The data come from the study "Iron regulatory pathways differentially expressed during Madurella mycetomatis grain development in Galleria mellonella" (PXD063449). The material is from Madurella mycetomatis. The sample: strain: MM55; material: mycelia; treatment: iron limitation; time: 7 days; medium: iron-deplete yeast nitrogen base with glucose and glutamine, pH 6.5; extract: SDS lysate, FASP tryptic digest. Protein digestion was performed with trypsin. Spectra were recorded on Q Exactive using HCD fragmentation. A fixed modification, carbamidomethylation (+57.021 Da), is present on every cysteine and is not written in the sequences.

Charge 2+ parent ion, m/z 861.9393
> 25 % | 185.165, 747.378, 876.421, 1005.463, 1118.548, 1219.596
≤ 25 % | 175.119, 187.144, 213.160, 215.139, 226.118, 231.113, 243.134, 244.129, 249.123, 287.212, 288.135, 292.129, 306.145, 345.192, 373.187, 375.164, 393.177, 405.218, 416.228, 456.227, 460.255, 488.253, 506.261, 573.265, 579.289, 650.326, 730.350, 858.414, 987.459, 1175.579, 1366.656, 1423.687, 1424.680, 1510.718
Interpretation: LVSGFTIEEPAGFAER
Reliability: confident, 99%
Lower-ranked matches: nothing close
Bond coverage: 11 of 15 | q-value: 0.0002 | Protein match: Heat shock protein 90 (MMYC01_207924, A0A175VT02) | Residues: 646-661 | Neutral mass: 1721.864 Da | Cleavage: one end was not made by the enzyme | Stretches of unproven order: L1-V2, G12-E15
Annotated peaks:
y7	747.378
y9	1005.463
y11	1219.596
y8	876.421
y10	1118.548
a2	185.165
y14	1510.718
int(SGF)	292.129
y1	175.119
y9-H2O	987.459
b2	213.160
y7-NH3	730.350
int(PAG)	226.118
y13 M+1	1424.680
y5	579.289
int(SGFT)	393.177
int(TI-CO)	187.144
int(GFT-H2O)	288.135
y12	1366.656
y13	1423.687
int(FT)	249.123
int(TI)	215.139
y8-H2O	858.414
int(PAGF)	373.187
int(GFT)	306.145
int(FT-H2O)	231.113
int(VSG)	244.129
int(IE)	243.134
int(PAGFAE)	573.265
y6	650.326